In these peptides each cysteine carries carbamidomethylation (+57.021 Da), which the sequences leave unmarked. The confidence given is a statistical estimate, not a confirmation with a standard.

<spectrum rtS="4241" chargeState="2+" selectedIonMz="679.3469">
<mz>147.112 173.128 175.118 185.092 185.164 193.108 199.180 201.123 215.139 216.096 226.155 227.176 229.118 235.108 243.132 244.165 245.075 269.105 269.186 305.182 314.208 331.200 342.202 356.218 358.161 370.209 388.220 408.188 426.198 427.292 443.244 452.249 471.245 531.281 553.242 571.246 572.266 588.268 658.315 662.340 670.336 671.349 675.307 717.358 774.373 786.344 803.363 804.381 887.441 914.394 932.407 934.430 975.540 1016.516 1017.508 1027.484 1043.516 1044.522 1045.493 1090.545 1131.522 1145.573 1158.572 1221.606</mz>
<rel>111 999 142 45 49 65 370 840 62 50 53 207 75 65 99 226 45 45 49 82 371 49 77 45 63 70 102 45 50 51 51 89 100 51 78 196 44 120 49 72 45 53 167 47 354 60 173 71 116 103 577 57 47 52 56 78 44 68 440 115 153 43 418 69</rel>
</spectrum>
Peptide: ILDEIGADVQER
Est. probability: 99%
Mods: none; Elemental formula: C57H96N16O22; Precursor mass error: -6.8 ppm; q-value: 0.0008; Organism: Cricetulus griseus
Peak assignments:
* 314.208 = a3
* 199.180 = a2
* 774.373 = y7
* 227.176 = b2
* 1131.522 = y10
* 175.118 = y1
* 471.245 = b4
* 342.202 = b3
* 358.161 = int LDE
* 1016.516 = y9
* 531.281 = y4
* 717.358 = y6
* 670.336 = prec-H2O++

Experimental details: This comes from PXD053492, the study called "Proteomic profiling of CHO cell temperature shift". The sample was sourced from Cricetulus griseus. Experimental condition: strain: CHO-K1 (monoclonal antibody producing); material: cells; medium: SFM-II; treatment: temperature shift to 31 °C. Digestion of the proteins employed trypsin. Which instrument and fragmentation? Orbitrap Eclipse and HCD.